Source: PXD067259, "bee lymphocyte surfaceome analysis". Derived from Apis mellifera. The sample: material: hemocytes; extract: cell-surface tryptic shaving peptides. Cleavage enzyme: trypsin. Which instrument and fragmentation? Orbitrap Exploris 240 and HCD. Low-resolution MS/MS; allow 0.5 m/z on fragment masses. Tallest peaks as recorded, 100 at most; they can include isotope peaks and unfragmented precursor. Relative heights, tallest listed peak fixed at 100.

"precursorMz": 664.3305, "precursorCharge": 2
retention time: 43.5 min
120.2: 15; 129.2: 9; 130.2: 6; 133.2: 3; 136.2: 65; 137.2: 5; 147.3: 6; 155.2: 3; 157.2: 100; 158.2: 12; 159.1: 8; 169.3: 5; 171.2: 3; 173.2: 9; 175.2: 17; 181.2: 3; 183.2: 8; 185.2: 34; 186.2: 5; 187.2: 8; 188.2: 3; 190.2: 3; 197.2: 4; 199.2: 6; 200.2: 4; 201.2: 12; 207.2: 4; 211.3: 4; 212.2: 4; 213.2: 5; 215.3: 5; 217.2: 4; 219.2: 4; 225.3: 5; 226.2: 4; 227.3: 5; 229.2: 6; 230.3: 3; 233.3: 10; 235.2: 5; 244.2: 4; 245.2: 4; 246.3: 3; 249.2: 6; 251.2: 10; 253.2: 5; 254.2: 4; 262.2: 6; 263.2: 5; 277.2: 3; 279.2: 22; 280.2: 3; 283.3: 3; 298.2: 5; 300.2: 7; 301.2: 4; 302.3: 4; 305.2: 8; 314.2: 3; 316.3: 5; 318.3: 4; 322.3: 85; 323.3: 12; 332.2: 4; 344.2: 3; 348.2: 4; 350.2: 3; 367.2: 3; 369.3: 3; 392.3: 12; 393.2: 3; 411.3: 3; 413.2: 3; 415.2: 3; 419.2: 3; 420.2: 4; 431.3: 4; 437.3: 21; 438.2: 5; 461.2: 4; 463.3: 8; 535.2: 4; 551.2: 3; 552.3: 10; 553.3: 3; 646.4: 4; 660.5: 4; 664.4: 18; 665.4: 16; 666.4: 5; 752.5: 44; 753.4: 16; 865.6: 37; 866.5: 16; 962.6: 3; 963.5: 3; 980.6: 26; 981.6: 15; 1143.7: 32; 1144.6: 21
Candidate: AIYDLSLDDFR
P(correct): 99%
Other candidates: none
Chemical formula: C60H90N14O20 | Calculated mass: 1326.6456 Da | Mass error: +0.7 ppm | Intensity explained: 59% | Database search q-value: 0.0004 | From protein: Chitinase-like protein EN03 isoform X1 (LOC413324, A0A7M7IRR6) | Protein's organism: Apis mellifera | Residues the ladder does not order: A1-I2, S6-L7
Peak annotations:
120.2	imm(F)
136.2	imm(Y)
157.2	a_2
175.2	y_1
185.2	b_2
305.2	y_2-NH3
322.3	y_2
348.2	b_3
419.2	y_3-H2O
420.2	y_3-NH3
437.3	y_3
438.2	y_3 isotope
463.3	b_4
535.2	y_4-NH3
552.3	y_4
553.3	y_4 isotope
752.5	y_6
753.4	y_6 isotope
865.6	y_7
866.5	y_7 isotope
962.6	y_8-H2O
980.6	y_8
981.6	y_8 isotope
1143.7	y_9
1144.6	y_9 isotope